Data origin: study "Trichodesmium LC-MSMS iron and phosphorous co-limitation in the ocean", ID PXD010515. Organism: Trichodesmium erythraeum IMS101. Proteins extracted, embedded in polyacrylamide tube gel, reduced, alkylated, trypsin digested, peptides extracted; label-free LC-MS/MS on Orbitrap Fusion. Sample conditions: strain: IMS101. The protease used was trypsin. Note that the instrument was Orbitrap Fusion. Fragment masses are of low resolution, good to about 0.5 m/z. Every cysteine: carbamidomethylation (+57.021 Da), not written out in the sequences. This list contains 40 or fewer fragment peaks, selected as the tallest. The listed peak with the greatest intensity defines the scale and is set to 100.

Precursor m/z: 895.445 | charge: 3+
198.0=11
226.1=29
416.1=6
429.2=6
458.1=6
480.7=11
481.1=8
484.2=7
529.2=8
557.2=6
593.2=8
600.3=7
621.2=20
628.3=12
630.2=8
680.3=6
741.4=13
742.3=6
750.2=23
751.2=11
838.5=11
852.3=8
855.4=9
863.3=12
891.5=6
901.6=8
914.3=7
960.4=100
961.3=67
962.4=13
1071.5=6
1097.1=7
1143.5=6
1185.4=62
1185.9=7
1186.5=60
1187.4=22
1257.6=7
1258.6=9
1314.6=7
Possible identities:
- AKDTIVLTN[Deamidated]GENIEPQPIENACTR (0.35)
Ion assignments: y5 (621.2); y6 (750.2); y7 (863.3); y8 (960.4); y8(2+) (480.7); y10 (1185.4); y10(2+) (593.2); y11 (1314.6); b4 (416.1); b5 (529.2); b6 (628.3); b11 (1143.5); b12 (1257.6); y9-NH3 (1071.5); y15-H2O(2+) (855.4); a6 (600.3); b7 or b14-H2O(2+) (741.4); y6 isotope (751.2); y8 isotope (961.3)